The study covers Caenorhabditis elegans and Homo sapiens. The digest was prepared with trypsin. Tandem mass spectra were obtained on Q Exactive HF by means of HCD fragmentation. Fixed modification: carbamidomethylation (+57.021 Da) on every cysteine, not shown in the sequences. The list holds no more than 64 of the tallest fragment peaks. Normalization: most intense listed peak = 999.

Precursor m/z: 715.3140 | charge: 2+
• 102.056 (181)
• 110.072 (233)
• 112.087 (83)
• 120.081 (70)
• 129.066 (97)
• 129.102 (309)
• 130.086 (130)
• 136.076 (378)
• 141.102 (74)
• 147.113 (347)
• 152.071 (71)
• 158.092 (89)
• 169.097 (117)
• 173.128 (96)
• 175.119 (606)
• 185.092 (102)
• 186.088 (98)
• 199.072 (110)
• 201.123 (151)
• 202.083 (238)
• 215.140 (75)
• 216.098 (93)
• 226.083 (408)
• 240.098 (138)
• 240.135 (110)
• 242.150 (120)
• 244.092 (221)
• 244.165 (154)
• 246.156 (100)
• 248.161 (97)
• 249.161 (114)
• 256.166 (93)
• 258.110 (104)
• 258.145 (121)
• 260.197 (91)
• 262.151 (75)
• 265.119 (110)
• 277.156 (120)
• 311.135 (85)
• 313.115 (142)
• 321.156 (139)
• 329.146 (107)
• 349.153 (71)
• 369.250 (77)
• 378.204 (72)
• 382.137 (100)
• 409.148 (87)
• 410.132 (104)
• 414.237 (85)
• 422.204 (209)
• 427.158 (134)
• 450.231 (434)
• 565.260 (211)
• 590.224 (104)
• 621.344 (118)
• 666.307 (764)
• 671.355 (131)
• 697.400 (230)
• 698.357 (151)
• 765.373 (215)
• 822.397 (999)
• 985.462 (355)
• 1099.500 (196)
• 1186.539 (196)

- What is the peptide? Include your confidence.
  ENSNYGVTDSTSR, 0.99

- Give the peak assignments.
  822.397 y8, 666.307 y6, 175.119 y1, 450.231 y4, 226.083 b2-H2O, 136.076 imm(Y), 985.462 y9, 202.083 int NS, 244.092 b2, 765.373 y7, 565.260 y5, 1099.500 y10, 1186.539 y11, 102.056 a1, 201.123 int VT, 313.115 b3-H2O, 427.158 b4-H2O, 258.145 int GVT, 240.135 int GVT-H2O, 590.224 b5-H2O, 173.128 int VT-CO, 216.098 a2, 158.092 y1-NH3, 112.087 imm(R-NH3), 262.151 y2

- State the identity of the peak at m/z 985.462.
  Assignment for m/z 985.462: y9, i.e. the last 9 residues (YGVTDSTSR), charge 1+.

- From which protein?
  Protein containing ALS2cr12 (ALS2CR12) signature (pals-33, O01622, Caenorhabditis elegans), residues 21 to 33.